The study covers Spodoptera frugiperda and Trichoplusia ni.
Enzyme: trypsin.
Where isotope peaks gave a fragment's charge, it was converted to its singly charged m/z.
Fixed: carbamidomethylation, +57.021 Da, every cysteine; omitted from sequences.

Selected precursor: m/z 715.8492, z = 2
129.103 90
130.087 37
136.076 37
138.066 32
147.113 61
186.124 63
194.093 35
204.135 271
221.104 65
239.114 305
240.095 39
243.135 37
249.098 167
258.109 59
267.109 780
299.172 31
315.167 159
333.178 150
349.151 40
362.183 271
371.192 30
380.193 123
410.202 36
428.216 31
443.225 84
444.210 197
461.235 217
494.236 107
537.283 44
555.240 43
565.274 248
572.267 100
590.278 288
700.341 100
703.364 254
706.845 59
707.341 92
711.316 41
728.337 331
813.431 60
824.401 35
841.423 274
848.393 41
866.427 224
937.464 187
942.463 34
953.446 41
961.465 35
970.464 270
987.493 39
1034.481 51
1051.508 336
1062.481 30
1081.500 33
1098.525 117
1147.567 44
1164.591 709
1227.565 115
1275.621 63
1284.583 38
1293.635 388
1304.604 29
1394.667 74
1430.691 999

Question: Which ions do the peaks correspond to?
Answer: 147.113: y(1) +K, 204.135: y(2) +G, 333.178: y(3) +E, 461.235: y(4) +Q, 590.278: y(5) +E, 703.364: y(6) +L, 866.427: y(7) +Y, 937.464: y(8) +A, 1051.508: y(9) +N, 1164.591: y(10) +L, 1293.635: y(11) +E, 267.109: b(2) +HE, 380.193: b(3) +L, 494.236: b(4) +N, 565.274: b(5) +A, 728.337: b(6) +Y, 841.423: b(7) +L, 970.464: b(8) +E, 1098.525: b(9) +Q, 1227.565: b(10) +E, 1284.583: b(11) +G, 129.103: y(1)-H2O, 130.087: y(1)-NH3, 186.124: y(2)-H2O, 315.167: y(3)-H2O, 443.225: y(4)-H2O, 444.210: y(4)-NH3, 572.267: y(5)-H2O, 1034.481: y(9)-NH3, 1147.567: y(10)-NH3, 1275.621: y(11)-H2O, 249.098: b(2)-H2O, 362.183: b(3)-H2O, 711.316: b(6)-NH3, 824.401: b(7)-NH3, 953.446: b(8)-NH3, 1081.500: b(9)-NH3, 239.114: a(2), 537.283: a(5), 700.341: a(6), 813.431: a(7), 942.463: a(8), 706.845: prec-H2O++, 707.341: prec-NH3++, 1430.691: prec, 243.135: internal EL, 258.109: internal EQ, 299.172: internal LNA, 349.151: internal NAY, 371.192: internal LEQ, 428.216: internal ELNA, 136.076: immonium Y

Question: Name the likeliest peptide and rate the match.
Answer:
* HELNAYLEQEGK: 0.99

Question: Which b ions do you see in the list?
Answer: b2, b3, b4, b5, b6, b7, b8, b9, b10 and b11.

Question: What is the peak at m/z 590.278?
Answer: What appears at m/z 590.278 is y(5), namely the last 5 residues (EQEGK), charge 1+.

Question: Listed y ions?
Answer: y1, y2, y3, y4, y5, y6, y7, y8, y9, y10 and y11.

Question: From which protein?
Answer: 97 kDa heat shock protein isoform X1 (LOC113508321, A0A7E5X348, Trichoplusia ni), residues 604 to 615.